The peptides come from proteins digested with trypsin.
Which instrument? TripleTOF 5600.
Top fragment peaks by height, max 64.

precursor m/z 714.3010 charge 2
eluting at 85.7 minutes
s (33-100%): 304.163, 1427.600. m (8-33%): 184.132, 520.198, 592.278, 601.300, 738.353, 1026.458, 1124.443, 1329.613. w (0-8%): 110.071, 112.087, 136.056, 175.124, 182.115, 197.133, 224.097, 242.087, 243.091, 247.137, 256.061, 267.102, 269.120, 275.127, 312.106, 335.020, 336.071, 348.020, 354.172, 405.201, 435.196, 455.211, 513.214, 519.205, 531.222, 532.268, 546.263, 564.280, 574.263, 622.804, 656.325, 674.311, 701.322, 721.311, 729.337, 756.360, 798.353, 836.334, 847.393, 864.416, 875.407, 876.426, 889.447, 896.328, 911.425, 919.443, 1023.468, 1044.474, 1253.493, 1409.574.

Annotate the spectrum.
110.071 = immonium H | 112.087 = immonium R-NH3 | 304.163 = y(2)+ | 354.172 = b(3)+ | 455.211 = b(4)+ | 532.268 = y(4)+ | 564.280 = a(5)+ | 574.263 = b(5)-H2O+ | 592.278 = b(5)+ | 601.300 = y(5)-H3PO4+ | 729.337 = b(6)+ | 738.353 = y(6)-H3PO4+ | 798.353 = b(7)-H3PO4+ | 836.334 = y(6)+ | 875.407 = y(7)-H3PO4+ | 896.328 = b(7)+ | 911.425 = b(8)-H3PO4+ | 1026.458 = b(9)-H3PO4+ | 1124.443 = b(9)+ | 1253.493 = b(10)+ | 1427.600 = prec+

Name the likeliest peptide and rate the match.
[Gln->pyro-Glu]-QIETHHS[Phospho]LDER, confident, 99%

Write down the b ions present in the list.
b3, b4, b5, b6, b7, b9 and b10.

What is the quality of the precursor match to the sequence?
The calculated m/z is 714.3012, so the error is -0.3 ppm.

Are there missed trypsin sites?
Zero.